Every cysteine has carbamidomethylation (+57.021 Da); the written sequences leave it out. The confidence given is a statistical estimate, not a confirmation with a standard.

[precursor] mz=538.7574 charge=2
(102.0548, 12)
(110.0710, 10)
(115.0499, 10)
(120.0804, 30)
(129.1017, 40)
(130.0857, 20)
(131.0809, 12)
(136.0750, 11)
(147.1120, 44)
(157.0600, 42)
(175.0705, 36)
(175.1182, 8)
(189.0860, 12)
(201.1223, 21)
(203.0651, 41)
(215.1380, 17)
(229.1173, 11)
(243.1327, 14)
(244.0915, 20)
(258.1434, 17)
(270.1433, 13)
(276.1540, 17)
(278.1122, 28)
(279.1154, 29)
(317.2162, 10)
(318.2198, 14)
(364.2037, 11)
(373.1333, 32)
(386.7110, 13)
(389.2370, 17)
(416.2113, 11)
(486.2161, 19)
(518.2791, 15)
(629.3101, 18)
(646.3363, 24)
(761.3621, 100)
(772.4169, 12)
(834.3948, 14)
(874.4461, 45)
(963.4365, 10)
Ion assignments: 761.3621: y6; 874.4461: y7; 147.1120: y1; 203.0651: b2; 129.1017: y1-18; 175.0705: a2; 373.1333: int(DQE); 646.3363: y5; 201.1223: int(DI-28); 130.0857: y1-17; 244.0915: int(DQ); 486.2161: int(IDQE); 629.3101: y5-17; 215.1380: int(EL-28); 276.1540: y2; 258.1434: y2-18; 389.2370: y3; 518.2791: y4; 243.1327: int(EL); 102.0548: Imm-E; 229.1173: int(DI)
Interpretation: SDIDQELEK (confident)
Chemical formula: C44H73N11O20 | Share of listed intensity explained: 66% | Backbone bonds with an ion: 7 of 8 | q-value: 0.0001 | Protein match: Tropomyosin-2-like (LOC116287308, A0A6P8H2K8) | Neutral mass: 1075.500 Da | Peptide ends: one end was not made by the enzyme

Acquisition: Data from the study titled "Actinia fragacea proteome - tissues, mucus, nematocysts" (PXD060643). The sample comes from Actinia fragacea. Sample details: extract: SDT buffer protein extract, trypsin digest. Cleaved with trypsin. The spectra come from Q Exactive HF, and fragmentation was by HCD.